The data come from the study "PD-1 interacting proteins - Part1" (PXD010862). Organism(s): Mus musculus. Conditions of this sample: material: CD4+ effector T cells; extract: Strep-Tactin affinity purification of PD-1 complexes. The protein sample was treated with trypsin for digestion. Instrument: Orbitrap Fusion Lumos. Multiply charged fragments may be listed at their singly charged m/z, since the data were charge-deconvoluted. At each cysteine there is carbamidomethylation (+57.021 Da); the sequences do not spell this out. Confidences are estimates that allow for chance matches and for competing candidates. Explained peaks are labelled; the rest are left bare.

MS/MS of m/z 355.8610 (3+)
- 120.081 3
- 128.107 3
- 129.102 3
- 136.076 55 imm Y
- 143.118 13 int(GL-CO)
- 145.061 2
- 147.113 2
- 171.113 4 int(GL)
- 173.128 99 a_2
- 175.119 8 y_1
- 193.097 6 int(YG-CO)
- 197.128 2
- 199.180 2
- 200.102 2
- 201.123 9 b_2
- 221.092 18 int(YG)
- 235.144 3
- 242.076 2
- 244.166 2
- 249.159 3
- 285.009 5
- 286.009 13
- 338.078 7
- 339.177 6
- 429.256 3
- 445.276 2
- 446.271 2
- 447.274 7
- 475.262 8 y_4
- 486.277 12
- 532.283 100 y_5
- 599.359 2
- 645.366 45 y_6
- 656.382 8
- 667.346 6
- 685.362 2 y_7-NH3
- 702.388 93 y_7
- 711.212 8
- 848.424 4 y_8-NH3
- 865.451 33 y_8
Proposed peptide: SLYGLGGS[+27.9949]KR
Assignment confidence: 75%
Other possibilities: SLYGLGGSK[+27.9949]R (10%)
The fragments leave the site open.
Precursor neutral mass: 1064.561 Da